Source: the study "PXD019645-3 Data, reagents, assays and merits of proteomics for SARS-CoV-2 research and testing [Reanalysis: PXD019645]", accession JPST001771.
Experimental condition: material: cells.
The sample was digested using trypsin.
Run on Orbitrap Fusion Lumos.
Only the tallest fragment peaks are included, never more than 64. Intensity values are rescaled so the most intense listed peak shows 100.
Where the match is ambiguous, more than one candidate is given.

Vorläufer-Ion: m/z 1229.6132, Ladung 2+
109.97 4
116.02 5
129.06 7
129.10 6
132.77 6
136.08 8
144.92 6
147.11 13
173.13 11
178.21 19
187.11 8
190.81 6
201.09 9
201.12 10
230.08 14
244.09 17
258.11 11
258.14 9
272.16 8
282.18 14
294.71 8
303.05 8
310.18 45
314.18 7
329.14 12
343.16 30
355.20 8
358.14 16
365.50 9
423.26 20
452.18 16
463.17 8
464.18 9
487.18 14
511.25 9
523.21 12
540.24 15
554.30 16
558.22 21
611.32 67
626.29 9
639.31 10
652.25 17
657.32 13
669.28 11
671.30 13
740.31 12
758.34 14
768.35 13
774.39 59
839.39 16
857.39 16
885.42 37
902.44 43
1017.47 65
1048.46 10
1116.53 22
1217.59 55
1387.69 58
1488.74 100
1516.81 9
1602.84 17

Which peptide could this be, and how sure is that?
VSLGGDGAEAITGLTVDQYGMLYK
Posterior probability: 0.99
Runners-up: none in contention

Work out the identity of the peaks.
129.06 is int(GA), 129.10 is y1-H2O, 136.08 is imm(Y), 147.11 is y1, 173.13 is int(SL-CO), 187.11 is b2, 201.09 is int(AE), 201.12 is int(SL), 230.08 is int(GGD), 244.09 is int(DQ), 258.14 is int(SLG), 272.16 is int(ITG), 282.18 is b3-H2O, 310.18 is y2, 329.14 is int(GAEA), 343.16 is int(VDQ), 423.26 is y3, 464.18 is int(DQYG), 511.25 is b6-H2O, 554.30 is y4, 611.32 is y5, 639.31 is b8-H2O, 657.32 is b8, 768.35 is b9-H2O, 774.39 is y6, 839.39 is b10-H2O, 857.39 is b10, 885.42 is y7-NH3, 902.44 is y7, 1017.47 is y8, 1116.53 is y9, 1217.59 is y10, 1387.69 is y12, 1488.74 is y13

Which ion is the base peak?
The ion observed at m/z 1488.74 is y13. It represents the last 13 residues (TGLTVDQYGMLYK), charge 1+.